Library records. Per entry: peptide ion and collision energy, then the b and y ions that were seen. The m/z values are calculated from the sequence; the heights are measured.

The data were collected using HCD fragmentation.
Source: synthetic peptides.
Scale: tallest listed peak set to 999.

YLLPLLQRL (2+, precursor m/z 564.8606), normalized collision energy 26
277.15	639	b2
370.24	310	y6++
390.24	100	b3
416.26	30	y3
426.79	220	y7++
529.35	50	y4
642.43	50	y5
739.48	999	y6
852.57	220	y7
965.65	20	y8

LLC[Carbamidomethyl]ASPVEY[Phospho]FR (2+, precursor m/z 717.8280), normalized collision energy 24
175.12	20	y1
227.18	160	b2
322.19	30	y2
387.21	260	b3
445.69	40	y6++
458.24	130	b4
489.21	60	y7++
545.28	160	b5
565.22	60	y3
604.74	709	y9++
661.29	130	y10++
694.26	80	y4
741.40	30	b7
793.33	30	y5
890.38	999	y6
977.41	589	y7
1048.45	370	y8
1208.48	210	y9

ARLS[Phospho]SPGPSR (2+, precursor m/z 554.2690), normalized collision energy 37
175.12	639	y1
228.15	420	b2
257.14	20	y5++
262.15	20	y2
341.23	190	b3
359.20	80	y3
416.23	130	y4
508.23	30	b4
513.28	999	y5
595.26	20	b5
600.31	659	y6
749.33	100	b7
767.31	20	y7

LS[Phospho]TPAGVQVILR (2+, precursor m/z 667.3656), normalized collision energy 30
175.12	50	y1
281.09	20	b2
288.20	60	y2
382.14	10	b3
401.29	70	y3
476.80	999	y9++
500.36	60	y4
527.32	70	y10++
628.41	250	y5
727.48	90	y6
784.50	380	y7
855.54	180	y8
952.59	749	y9
1053.64	40	y10

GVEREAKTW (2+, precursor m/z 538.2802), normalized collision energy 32
157.10	50	b2
205.10	350	y1
286.14	10	b3
306.14	460	y2
385.71	50	b7++
395.71	20	y6++
434.24	30	y3
436.24	589	b8++
442.24	50	b4
460.24	10	y7++
505.28	20	y4
509.77	10	y8++
571.28	100	b5
642.32	220	b6
770.42	999	b7
790.42	20	y6
871.46	140	b8
919.46	70	y7

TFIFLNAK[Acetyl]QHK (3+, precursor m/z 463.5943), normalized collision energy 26
147.11	40	y1
249.12	300	b2
284.17	40	y2
327.19	10	y5++
362.21	30	b3
384.21	90	y6++
412.23	30	y3
440.75	260	y7++
509.28	10	b4
514.29	699	y8++
570.83	999	y9++
582.34	80	y4
644.36	150	y10++
653.37	120	y5
767.42	320	y6
880.50	270	y7
1027.57	80	y8